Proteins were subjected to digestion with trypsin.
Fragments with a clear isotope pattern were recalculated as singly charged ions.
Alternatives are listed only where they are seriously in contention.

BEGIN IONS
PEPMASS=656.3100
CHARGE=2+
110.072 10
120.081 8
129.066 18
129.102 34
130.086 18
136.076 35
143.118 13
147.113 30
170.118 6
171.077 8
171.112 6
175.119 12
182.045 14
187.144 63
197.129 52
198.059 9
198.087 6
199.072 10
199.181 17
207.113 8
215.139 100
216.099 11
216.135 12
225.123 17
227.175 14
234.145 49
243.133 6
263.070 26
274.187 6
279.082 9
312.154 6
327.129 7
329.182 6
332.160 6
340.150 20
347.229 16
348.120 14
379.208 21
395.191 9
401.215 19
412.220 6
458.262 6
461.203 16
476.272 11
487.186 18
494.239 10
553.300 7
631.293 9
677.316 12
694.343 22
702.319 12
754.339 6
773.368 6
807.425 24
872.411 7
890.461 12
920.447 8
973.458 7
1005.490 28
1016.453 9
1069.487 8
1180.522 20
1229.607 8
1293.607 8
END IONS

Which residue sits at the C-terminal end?
K = lysine.

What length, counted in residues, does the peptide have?
Peptide length = 10 residues.

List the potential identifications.
EIDM(+15.99)LW(+31.99)EISK
Confidence: 90%

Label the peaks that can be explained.
215.14 a2, 234.15 y2, 129.10 y1-H2O, 147.11 y1, 1005.49 y8-CH4SO, 807.43 y6, 694.34 y5, 340.15 b3-H2O, 487.19 b4-H2O, 130.09 y1-NH3, 225.12 b2-H2O, 461.20 internal-LW(+31.99)E, 347.23 y3, 890.46 y7-CH4SO, 216.14 y2-H2O, 677.32 y5-NH3, 476.27 y4, 1069.49 y8, 243.13 b2, 458.26 y4-H2O

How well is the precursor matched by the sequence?
-0.7 ppm, based on a calculated m/z of 656.3105.

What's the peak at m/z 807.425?
Ion y6 is the peak at m/z 807.425: the last 6 residues (LWEISK), charge 1+.

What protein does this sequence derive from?
NADH dehydrogenase [ubiquinone] flavoprotein 1, mitochondrial (LOC118281852, A0A9R0DRT6, Spodoptera frugiperda), residues 424 to 433; it is shared, with other genes numbering 2.